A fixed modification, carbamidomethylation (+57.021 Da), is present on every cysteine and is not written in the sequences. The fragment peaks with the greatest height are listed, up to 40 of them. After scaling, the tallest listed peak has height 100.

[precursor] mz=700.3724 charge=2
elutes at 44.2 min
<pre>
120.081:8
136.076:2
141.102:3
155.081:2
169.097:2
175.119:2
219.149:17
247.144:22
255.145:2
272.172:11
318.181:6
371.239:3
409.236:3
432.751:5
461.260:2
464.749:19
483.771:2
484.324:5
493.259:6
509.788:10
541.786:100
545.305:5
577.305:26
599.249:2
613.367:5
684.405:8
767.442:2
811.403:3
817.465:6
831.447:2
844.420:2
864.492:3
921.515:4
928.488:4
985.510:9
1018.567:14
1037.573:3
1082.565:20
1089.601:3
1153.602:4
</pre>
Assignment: FVAPGPM(+15.99)AELVPR, 99%
PTMs: oxidation on M7 | Molecular formula: C64H102N16O17S | Calculated mass: 1398.7330 Da | Matched intensity: 94% | Backbone bonds with an ion: 11 of 12 | Protein's organism: Homo sapiens | Order taken from the database: F1-V2
Peak identities:
y10^2+	541.786
y11^2+	577.305
b2	247.144
y10	1082.565
y8^2+	464.749
a2	219.149
y10-CH4SO	1018.567
y2	272.172
y10-CH4SO^2+	509.788
y9	985.510
Imm-F	120.081
y6	684.405
y9^2+	493.259
b3	318.181
y11-CH4SO^2+	545.305
y5	613.367
y8-CH4SO^2+	432.751
y4	484.324
y9-CH4SO	921.515
y8	928.488
y11	1153.602
y8-CH4SO	864.492
y3	371.239
y11-CH4SO	1089.601
int. AP-CO	141.102
y2-NH3	255.145
y1	175.119
int. PG	155.081
y7	831.447
int. PGPM(+15.99)AE	599.249
y9-CH4SO^2+	461.260
y7-CH4SO	767.442
int. AP	169.097

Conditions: Material from Homo sapiens was analysed. Precursors were fragmented using HCD.